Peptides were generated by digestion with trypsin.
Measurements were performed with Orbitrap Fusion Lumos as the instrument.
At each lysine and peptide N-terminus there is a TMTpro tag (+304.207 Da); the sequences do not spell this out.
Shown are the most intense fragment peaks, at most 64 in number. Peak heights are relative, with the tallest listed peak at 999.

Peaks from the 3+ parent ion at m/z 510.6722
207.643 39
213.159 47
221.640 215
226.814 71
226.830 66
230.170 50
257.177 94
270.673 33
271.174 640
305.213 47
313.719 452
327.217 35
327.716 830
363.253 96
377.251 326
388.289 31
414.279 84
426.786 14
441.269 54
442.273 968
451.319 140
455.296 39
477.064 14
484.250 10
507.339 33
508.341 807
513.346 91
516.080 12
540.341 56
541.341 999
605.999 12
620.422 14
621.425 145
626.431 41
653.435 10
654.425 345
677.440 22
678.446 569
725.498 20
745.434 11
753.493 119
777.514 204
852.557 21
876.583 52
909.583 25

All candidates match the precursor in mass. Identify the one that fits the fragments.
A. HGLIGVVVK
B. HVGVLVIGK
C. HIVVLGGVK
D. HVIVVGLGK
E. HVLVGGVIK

The peptide is HVIVVGLGK (D). In terms of matched b and y ions, the counts are 4 for A, 10 for B, 10 for C, 18 for D and 12 for E.

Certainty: very strong
Ions assigned: 213.159 is internal VI, 221.640 is b1²⁺, 271.174 is b2²⁺, 305.213 is tag ion, 327.716 is b3²⁺, 377.251 is b4²⁺, 414.279 is a1, 426.786 is b5²⁺, 442.273 is b1, 451.319 is y1, 455.296 is b6²⁺, 508.341 is y2, 513.346 is a2, 541.341 is b2, 621.425 is y3, 626.431 is a3, 654.425 is b3, 678.446 is y4, 725.498 is a4, 753.493 is b4, 777.514 is y5, 852.557 is b5, 876.583 is y6, 909.583 is b6